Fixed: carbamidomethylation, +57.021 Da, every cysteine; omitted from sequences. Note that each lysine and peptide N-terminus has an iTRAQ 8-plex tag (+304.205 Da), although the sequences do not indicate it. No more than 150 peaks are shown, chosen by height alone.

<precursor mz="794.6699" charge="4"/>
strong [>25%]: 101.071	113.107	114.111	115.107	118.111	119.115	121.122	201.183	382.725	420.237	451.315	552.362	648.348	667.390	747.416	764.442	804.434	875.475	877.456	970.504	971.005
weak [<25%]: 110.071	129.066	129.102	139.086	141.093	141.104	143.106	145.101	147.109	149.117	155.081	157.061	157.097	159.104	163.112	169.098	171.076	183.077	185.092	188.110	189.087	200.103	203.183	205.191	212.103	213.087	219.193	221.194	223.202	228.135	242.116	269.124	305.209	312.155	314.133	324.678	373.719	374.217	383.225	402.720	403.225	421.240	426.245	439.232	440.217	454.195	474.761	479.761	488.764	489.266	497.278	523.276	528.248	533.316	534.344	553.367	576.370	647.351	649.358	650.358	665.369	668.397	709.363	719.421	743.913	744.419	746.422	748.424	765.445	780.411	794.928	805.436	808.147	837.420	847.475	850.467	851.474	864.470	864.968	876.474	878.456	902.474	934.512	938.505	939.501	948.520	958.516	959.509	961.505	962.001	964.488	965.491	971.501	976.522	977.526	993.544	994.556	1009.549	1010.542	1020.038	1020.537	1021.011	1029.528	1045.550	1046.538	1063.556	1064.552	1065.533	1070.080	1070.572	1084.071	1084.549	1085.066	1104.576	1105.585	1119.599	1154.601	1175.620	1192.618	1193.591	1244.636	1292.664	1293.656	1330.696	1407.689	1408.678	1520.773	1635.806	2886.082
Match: DLDVGATSPAVRPGSPDVQASSPDTK (prob. 99%)
Formula: C121[13C]14H223N37[15N]2O48
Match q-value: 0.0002
Neutral mass: 3174.650 Da
Residues the ladder does not order: P9-V11, P13-S15, P16-D17
Ions assigned:
451.315: y1 +K
552.362: y2 +T
667.390: y3 +D
764.442: y4 +P
382.725: y4++
851.474: y5 +S
426.245: y5++
938.505: y6 +S
1009.549: y7 +A
420.237: b1 +D
533.316: b2 +L
648.348: b3 +D
747.416: b4 +V
804.434: b5 +G
875.475: b6 +A
976.522: b7 +T
1063.556: b8 +S
1330.696: b11 +PAV
743.913: b12++ +R
864.470: b15++ +PGS
970.504: b17++ +PD
1020.038: b18++ +V
1084.071: b19++ +Q
1119.599: b20++ +A
534.344: y2-H2O
746.422: y4-H2O
373.719: y4-H2O++
964.488: y16-NH3++
958.516: b7-H2O
1045.550: b8-H2O
961.505: b17-H2O++
1154.601: b21-NH3++
719.421: a4
847.475: a6
129.066: internal GA
129.102: internal VG-CO
155.081: internal PG
157.097: internal VG
169.098: internal PA
171.076: internal TS-H2O
185.092: internal SP
189.087: internal TS
200.103: internal QA
213.087: internal PD
228.135: internal VQ
312.155: internal PDV
314.133: internal PDT
454.195: internal PGSPD
101.071: immonium Q
113.107: tag reporter
114.111: tag reporter
115.107: tag reporter
118.111: tag reporter
119.115: tag reporter
121.122: tag reporter
383.225: y4++ iso1
421.240: b1 iso1
553.367: y2 iso1
668.397: y3 iso1
744.419: b12++ iso1
748.424: b4 iso1
765.445: y4 iso1
805.436: b5 iso1
864.968: b15++ iso1
876.474: b6 iso1
939.501: y6 iso1
962.001: b17-H2O++ iso1
971.005: b17++ iso1
971.501: b17++ iso2
977.526: b7 iso1
1020.537: b18++ iso1
1064.552: b8 iso1

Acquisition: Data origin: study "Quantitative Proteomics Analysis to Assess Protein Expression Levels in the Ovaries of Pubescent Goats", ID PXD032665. In terms of species, the sample is from Capra hircus. Sample details: strain: Anhui white goat; material: ovary; itraq mix: prepubertal and pubertal ovaries. The sample was digested using trypsin. For these measurements the instrument was Q Exactive HF.